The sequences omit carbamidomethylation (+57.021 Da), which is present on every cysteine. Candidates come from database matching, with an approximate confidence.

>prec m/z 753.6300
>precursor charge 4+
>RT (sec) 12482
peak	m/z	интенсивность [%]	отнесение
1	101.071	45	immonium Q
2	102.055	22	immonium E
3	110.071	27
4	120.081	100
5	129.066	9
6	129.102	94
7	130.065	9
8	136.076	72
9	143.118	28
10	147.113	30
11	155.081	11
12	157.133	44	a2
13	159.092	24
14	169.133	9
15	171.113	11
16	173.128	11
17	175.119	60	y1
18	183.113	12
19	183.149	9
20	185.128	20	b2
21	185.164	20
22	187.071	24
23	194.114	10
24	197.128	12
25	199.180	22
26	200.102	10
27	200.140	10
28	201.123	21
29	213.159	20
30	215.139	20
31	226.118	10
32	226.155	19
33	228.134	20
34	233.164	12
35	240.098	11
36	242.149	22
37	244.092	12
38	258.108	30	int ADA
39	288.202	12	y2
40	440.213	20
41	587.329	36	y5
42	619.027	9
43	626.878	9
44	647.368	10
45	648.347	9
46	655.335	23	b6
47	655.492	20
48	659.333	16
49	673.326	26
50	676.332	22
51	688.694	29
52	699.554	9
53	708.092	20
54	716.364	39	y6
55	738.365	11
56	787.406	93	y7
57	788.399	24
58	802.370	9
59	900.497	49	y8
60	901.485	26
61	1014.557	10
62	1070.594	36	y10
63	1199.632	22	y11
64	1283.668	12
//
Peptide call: ALQDQVSIQ(+0.98)SADAQEQVEGLLAENNALR (20%); ALQDQVSIQSADAQEQ(+0.98)VEGLLAENNALR (20%); ALQDQVSIQSADAQEQVEGLLAENNALR picked at isotope +1 (20%); ALQDQVSIQSADAQ(+0.98)EQVEGLLAENNALR (20%)

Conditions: The sample comes from Homo sapiens. The sample: material: peripheral blood mononuclear cells; treatment: untreated control; extract: cytoplasmic proteins; method: LC-MS/MS, Q Exactive. The protease here was trypsin. Peptides were fragmented with HCD.